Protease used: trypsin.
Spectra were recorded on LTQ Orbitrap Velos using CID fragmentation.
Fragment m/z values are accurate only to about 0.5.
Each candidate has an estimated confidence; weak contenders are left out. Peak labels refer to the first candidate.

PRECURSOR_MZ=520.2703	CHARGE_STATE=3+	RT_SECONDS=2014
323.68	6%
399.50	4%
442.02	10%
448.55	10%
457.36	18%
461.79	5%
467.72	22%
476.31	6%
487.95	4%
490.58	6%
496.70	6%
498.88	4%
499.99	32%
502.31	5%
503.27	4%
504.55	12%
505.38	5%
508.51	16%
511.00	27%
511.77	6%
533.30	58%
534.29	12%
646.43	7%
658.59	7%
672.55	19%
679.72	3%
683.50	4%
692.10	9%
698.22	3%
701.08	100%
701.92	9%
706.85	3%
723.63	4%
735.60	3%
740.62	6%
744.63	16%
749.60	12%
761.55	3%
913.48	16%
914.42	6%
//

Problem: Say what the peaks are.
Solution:
y13^2+: 701.08
y5: 533.30
y13^3+: 467.72
y12^2+: 672.55
b9^2+: 457.36
y14^2+: 744.63
b9: 913.48
y5 iso1: 534.29
y13-H2O^2+: 692.10
y6: 646.43
y4: 476.31
y6^2+: 323.68
b9 iso1: 914.42
b14^2+: 706.85
y7: 761.55

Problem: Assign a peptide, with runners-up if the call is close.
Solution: ASGPLKDEDIGSIEK - 99%

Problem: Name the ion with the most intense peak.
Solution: The ion at m/z 701.08 is y13^2+, corresponding to the last 13 residues (GPLKDEDIGSIEK), charge 2+.

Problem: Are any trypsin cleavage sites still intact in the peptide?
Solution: 1 in total, after K6.